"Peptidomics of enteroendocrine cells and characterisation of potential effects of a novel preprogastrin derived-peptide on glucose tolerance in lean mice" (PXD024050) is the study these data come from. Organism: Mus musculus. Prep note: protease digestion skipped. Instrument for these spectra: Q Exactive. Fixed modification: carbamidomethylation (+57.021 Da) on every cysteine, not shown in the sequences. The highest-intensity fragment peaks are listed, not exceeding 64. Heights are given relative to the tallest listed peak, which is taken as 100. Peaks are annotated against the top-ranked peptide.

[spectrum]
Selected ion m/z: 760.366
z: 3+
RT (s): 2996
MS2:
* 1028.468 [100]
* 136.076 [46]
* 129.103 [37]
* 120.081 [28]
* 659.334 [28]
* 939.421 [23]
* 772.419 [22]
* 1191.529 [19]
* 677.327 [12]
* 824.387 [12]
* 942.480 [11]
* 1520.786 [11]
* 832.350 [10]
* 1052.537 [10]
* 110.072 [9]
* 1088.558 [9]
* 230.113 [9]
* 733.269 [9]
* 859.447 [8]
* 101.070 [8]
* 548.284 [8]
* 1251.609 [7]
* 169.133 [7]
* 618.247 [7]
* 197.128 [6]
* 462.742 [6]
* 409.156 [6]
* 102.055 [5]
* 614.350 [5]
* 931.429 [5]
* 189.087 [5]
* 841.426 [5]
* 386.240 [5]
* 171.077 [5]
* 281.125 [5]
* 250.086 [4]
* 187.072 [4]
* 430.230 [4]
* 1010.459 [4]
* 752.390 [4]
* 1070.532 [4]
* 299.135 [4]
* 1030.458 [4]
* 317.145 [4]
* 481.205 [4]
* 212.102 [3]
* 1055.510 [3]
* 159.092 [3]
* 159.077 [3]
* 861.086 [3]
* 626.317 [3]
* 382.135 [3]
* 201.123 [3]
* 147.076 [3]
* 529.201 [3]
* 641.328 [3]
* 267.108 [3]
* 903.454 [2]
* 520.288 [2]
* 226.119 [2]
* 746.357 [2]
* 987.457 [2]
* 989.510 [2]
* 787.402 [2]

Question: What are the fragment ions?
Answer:
1028.468 y9
136.076 Y immonium
120.081 F immonium
659.334 b7
772.419 b8
1191.529 y10
677.327 internal PVVDHE
942.480 b10-H2O
832.350 y7
110.072 H immonium
1088.558 b11
230.113 internal TQ
733.269 y6
859.447 b9
101.070 Q immonium
548.284 internal PVVDH
1251.609 b12
169.133 internal PV-CO
618.247 y5
197.128 internal PV
102.055 E immonium
931.429 y8
189.087 internal ST
841.426 b9-H2O
386.240 b4
171.077 internal ST-H2O
187.072 y2-H2O
430.230 b9++
1010.459 y9-H2O
1070.532 b11-H2O
299.135 internal STQ-H2O
317.145 internal STQ
481.205 internal VDHE
212.102 internal TQ-H2O
159.077 b2
626.317 b12++
382.135 internal DHE
201.123 internal IS
529.201 internal DHEF
641.328 b7-H2O
267.108 internal HE

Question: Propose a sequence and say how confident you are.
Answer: SAKVSDAISTQYPVVDHEFDA
Confidence: near certain, 99%

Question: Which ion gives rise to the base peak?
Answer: The peak at m/z 1028.468 comes from y9, that is, the last 9 residues (PVVDHEFDA), charge 1+.

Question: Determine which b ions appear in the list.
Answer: b2, b4, b7, b8, b9, b11 and b12.

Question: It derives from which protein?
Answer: Succinate dehydrogenase [ubiquinone] flavoprotein subunit, mitochondrial (Sdha, Q8K2B3), residues 44 to 64.